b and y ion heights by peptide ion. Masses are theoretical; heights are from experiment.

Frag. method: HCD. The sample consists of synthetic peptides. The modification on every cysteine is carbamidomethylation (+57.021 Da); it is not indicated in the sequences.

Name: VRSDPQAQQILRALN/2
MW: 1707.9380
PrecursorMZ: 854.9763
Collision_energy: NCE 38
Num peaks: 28
133.061 3 y1
246.145 2 y2
256.177 4 b2
343.209 2 b3
377.696 1 b7++
441.725 3 b8++
458.236 100 b4
473.283 2 y4
505.754 5 b9++
562.296 2 b10++
586.367 2 y5
626.362 1 y11++
683.347 4 b6
696.889 11 b12++
699.451 2 y6
732.408 3 b13++
754.384 3 b7
788.950 5 b14++
827.510 2 y7
882.443 5 b8
955.568 2 y8
1010.501 7 b9
1026.605 3 y9
1123.585 3 b10
1154.664 2 y10
1236.670 2 b11
1251.717 36 y11
1453.776 2 y13

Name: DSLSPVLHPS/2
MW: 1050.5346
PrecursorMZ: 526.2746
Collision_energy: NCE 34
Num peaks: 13
106.050 26 y1
203.066 41 b2
203.103 36 y2
316.150 23 b3
325.187 61 y6++
340.162 35 y3
368.703 10 y7++
403.182 24 b4
453.246 14 y4
552.314 10 y5
649.367 100 y6
736.399 53 y7
849.483 7 y8

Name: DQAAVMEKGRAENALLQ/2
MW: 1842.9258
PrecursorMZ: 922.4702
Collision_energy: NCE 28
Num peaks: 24
147.076 43 y1
244.093 61 b2
260.160 42 y2
315.130 75 b3
386.167 97 b4
485.235 48 b5
616.276 15 b6
700.833 13 b13++
729.890 11 y13++
736.352 43 b14++
745.319 14 b7
765.409 10 y14++
792.894 85 b15++
800.927 21 y15++
849.436 100 b16++
864.957 37 y16++
971.527 28 y9
1086.536 14 b10
1099.622 21 y10
1157.573 8 b11
1228.664 25 y11
1286.616 8 b12
1359.705 41 y12
1458.773 12 y13

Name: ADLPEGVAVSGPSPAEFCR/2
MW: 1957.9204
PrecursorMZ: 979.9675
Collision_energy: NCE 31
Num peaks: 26
175.119 7 y1
187.071 3 b2
300.155 3 b3
335.150 6 y2
397.208 4 b4
482.218 14 y3
526.251 2 b5
583.272 5 b6
611.261 4 y4
682.341 10 b7
753.378 11 b8
779.350 18 y6
830.393 16 y16++
852.446 4 b9
866.383 3 y7
886.935 1 y17++
939.478 2 b10
963.435 34 y8
1020.457 53 y9
1107.489 100 y10
1206.557 40 y11
1277.594 70 y12
1376.663 7 y13
1433.684 15 y14
1562.727 5 y15
1659.780 6 y16

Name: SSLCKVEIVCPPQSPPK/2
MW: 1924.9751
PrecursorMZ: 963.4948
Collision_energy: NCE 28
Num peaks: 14
244.166 20 y2
341.218 68 y3
675.349 53 b6
750.414 92 y7
804.392 36 b7
819.921 23 y14++
910.445 82 y8
917.476 47 b8
1009.514 52 y9
1016.544 33 b9
1122.598 38 y10
1176.575 29 b10
1251.640 100 y11
1350.709 55 y12

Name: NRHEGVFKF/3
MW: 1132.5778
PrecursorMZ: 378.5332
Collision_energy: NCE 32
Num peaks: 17
166.086 100 y1
204.609 21 b3++
269.130 27 b4++
271.151 48 b2
294.181 43 y2
297.641 80 b5++
347.175 26 b6++
408.210 60 b3
420.709 5 b7++
441.250 15 y3
484.757 3 b8++
537.253 15 b4
594.274 60 b5
597.340 7 y5
693.343 71 b6
726.382 3 y6
840.411 18 b7

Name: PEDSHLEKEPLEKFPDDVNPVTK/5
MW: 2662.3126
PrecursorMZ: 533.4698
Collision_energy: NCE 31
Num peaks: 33
147.113 17 y1
222.644 34 y4++
227.103 15 b2
248.160 39 y2
279.666 7 y5++
283.614 10 b5++
342.130 13 b3
347.229 13 y3
355.833 4 b9+++
404.677 3 b7++
425.879 7 b11+++
444.227 12 y8++
444.282 99 y4
468.725 9 b8++
492.753 4 y9++
511.591 4 b13+++
558.325 45 y5
560.614 9 b14+++
566.221 7 b5
581.772 4 b10++
631.307 26 b16+++
638.314 12 b11++
669.650 100 b17+++
694.856 7 y12++
702.672 20 b18+++
702.836 7 b12++
740.687 8 b19+++
772.420 10 y7
799.925 5 y14++
808.347 5 b7
840.417 9 b14++
946.457 5 b16++
1065.485 5 b9

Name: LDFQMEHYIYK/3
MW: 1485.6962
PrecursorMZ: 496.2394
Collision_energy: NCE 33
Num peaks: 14
147.113 100 y1
229.118 52 b2
310.176 77 y2
362.195 7 y5++
423.260 14 y3
492.236 15 y7++
556.266 15 y8++
586.324 30 y4
629.800 40 y9++
687.313 50 y10++
723.382 29 y5
852.425 23 y6
983.466 41 y7
1064.451 10 b8

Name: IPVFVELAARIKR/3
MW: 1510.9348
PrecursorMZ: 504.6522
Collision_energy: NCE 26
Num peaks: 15
175.119 7 y1
211.144 20 b2
310.213 7 b3
322.222 1 y5++
357.740 1 y6++
414.282 6 y7++
457.281 2 b4
478.804 8 y8++
528.338 25 y9++
556.349 1 b5
601.872 100 y10++
651.406 88 y11++
669.419 1 b12++
685.392 1 b6
699.933 92 y12++

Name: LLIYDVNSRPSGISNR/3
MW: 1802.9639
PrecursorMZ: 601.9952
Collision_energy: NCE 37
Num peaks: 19
175.119 13 y1
227.175 48 b2
289.162 1 y2
340.259 2 b3
365.696 2 y7++
376.194 4 y3
443.746 2 y8++
487.262 5 y9++
489.278 1 y4
544.284 10 y10++
546.299 3 y5
593.818 82 y11++
633.331 3 y6
651.331 45 y12++
730.384 33 y7
732.863 100 y13++
758.412 1 b14++
789.405 93 y14++
845.947 15 y15++